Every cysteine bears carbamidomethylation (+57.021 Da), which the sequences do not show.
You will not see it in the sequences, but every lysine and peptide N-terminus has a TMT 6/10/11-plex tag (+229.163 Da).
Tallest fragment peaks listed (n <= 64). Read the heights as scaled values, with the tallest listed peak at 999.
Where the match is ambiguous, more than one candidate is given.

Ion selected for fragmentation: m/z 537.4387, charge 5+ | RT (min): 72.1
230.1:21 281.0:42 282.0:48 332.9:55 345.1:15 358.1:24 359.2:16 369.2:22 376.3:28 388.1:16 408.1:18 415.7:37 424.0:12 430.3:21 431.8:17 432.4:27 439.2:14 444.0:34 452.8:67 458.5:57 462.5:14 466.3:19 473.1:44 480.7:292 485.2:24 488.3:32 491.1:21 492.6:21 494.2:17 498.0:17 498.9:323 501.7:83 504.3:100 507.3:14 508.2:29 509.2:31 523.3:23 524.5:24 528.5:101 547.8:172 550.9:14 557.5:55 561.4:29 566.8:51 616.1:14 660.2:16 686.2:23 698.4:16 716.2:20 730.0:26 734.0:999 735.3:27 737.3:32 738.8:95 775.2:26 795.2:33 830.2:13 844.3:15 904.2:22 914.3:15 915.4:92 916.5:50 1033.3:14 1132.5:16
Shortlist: {"EADDDEEVDDNIPEMPS(ph)PK": "99%"}
Mods: phosphorylation on S17; Elemental formula: C103[13C]8H174N23[15N]2O47PS; Mass error: -3.4 ppm; Share of listed intensity explained: 20%; Cleavages seen: 7 of 18; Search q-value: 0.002; Source protein: DNA (cytosine-5)-methyltransferase 1 (DNMT1, P26358); Location: 698-716; Organism: Homo sapiens; Neutral mass: 2682.157 Da; Residues whose order the peaks leave open: E1-A2, E7-N11, P13-M15, P16-P18
Fragment matches:
376.3  y1
737.3  y4
369.2  y4^2
547.8  y7^2
430.3  b2
775.2  b5
904.2  b6
738.8  b11^2
498.9  y7-H3PO4^2

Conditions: The sample was sourced from Homo sapiens. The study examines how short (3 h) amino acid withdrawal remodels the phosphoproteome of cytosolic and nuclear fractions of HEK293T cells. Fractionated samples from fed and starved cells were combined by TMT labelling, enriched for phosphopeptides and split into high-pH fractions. The sample: strain: HEK293T; material: cells; extract: phosphopeptide enrichment (Fe-NTA); fraction: 2. Proteins were subjected to digestion with trypsin. The instrument was Orbitrap Fusion Lumos, and the fragmentation method was CID. Fragments were measured at unit resolution, so match them within 0.5 m/z.